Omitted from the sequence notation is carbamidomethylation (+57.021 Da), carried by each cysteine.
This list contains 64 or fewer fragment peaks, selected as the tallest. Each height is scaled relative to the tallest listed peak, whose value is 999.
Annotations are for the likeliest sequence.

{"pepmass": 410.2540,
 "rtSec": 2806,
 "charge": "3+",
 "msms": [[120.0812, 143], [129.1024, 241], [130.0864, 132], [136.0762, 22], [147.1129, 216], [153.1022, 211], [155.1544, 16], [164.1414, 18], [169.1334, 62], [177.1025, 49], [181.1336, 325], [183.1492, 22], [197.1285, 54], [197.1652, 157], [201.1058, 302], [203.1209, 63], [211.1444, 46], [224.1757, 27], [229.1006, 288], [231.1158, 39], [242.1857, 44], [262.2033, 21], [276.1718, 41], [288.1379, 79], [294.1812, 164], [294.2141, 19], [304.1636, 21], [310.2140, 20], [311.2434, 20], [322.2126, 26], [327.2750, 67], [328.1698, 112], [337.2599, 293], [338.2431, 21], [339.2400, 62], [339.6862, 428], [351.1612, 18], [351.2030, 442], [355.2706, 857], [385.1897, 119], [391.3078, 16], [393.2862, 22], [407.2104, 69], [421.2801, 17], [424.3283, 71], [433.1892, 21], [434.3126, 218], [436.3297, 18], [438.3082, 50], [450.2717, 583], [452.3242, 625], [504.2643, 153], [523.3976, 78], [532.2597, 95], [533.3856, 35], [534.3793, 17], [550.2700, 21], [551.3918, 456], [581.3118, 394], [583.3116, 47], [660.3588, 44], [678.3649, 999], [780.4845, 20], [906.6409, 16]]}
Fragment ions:
120.0812  immonium F
129.1024  y1-H2O
130.0864  y1-NH3
147.1129  y1
169.1334  b3-H2O 2+
183.1492  int IP-CO
197.1285  int PV
201.1058  int PM-CO
203.1209  int MV-CO
211.1444  int IP
224.1757  b2-H2O
229.1006  int PM
231.1158  int MV
242.1857  b2
276.1718  y2-H2O
288.1379  int MVG
294.1812  y2
304.1636  int VGF
310.2140  int IPV
327.2750  a3
328.1698  int VPM
337.2599  b3-H2O
338.2431  b3-NH3
339.6862  y6 2+
351.2030  y3
355.2706  b3
385.1897  int PMVG
424.3283  a4
434.3126  b4-H2O
450.2717  y4
452.3242  b4
523.3976  a5
532.2597  int PMVGF
533.3856  b5-H2O
551.3918  b5
581.3118  y5
678.3649  y6
Shortlist:
1. KLIPVPMVGFK - secure, 99%
Chemical formula: C60H101N13O12S
Monoisotopic mass: 1227.7413 Da
Cleavages seen: 9 of 10
Protein: Nucleoporin p54 (NUP54, Q7Z3B4)
Taxon: Homo sapiens
Observed mass: 1227.740 Da
Stretches of unproven order: K1-L2

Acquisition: Source species: Homo sapiens. Fragmentation | HCD.